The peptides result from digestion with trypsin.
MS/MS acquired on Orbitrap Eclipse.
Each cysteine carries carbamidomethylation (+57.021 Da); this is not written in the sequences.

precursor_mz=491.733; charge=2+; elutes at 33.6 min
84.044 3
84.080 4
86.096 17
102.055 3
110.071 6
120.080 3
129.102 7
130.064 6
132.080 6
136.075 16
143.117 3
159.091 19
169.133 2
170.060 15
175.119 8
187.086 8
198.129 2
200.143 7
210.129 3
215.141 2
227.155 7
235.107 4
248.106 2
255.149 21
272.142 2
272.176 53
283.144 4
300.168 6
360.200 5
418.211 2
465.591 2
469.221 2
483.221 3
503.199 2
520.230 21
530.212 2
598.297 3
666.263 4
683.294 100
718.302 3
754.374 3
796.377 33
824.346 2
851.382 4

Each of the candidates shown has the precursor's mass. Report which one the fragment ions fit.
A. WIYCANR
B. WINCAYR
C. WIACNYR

WIYCANR, choice A. How many b and y ions does each candidate match? 6 for A, 4 for B and 4 for C.

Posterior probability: 99%
Assignments:
683.294  y5
272.176  a2
796.377  y6
520.230  y4
159.091  imm W
86.096  imm L/I
136.075  imm Y
175.119  y1
300.168  b2
360.200  y3
666.263  y5-NH3
483.221  precursor-NH3^2
503.199  y4-NH3